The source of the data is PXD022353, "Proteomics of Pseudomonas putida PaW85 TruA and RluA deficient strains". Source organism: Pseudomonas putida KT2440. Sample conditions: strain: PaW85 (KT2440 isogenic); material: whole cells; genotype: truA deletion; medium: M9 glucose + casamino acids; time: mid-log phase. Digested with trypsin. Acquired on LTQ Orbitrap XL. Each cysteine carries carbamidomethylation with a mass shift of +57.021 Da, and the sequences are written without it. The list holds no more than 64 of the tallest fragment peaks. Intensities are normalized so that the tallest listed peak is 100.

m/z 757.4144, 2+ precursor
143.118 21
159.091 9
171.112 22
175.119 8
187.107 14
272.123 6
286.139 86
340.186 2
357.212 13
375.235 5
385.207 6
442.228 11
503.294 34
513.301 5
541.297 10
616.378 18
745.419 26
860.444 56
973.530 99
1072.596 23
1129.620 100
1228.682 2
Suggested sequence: GLDVGVLDEIGASLR
Est. probability: 99%
Calculated mass: 1512.8148 Da | Precursor error: -0.3 ppm | Explained intensity: 96% | Bond coverage: 11 of 14 | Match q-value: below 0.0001 | Source protein: Phosphoserine phosphatase (serB, Q88DB8) | Organism: Pseudomonas putida | Observed mass: 1512.814 Da | Order not shown by the fragments: G1-L2, G11-A12, S13-L14
Annotation: 143.12 = a2+, 171.11 = b2+, 175.12 = y1+, 272.12 = internal-DVG, 286.14 = b3+, 357.21 = a4+, 375.24 = y3+, 385.21 = b4+, 442.23 = b5+, 503.29 = y5+, 513.30 = a6+, 541.30 = b6+, 616.38 = y6+, 745.42 = y7+, 860.44 = y8+, 973.53 = y9+, 1072.60 = y10+, 1129.62 = y11+, 1228.68 = y12+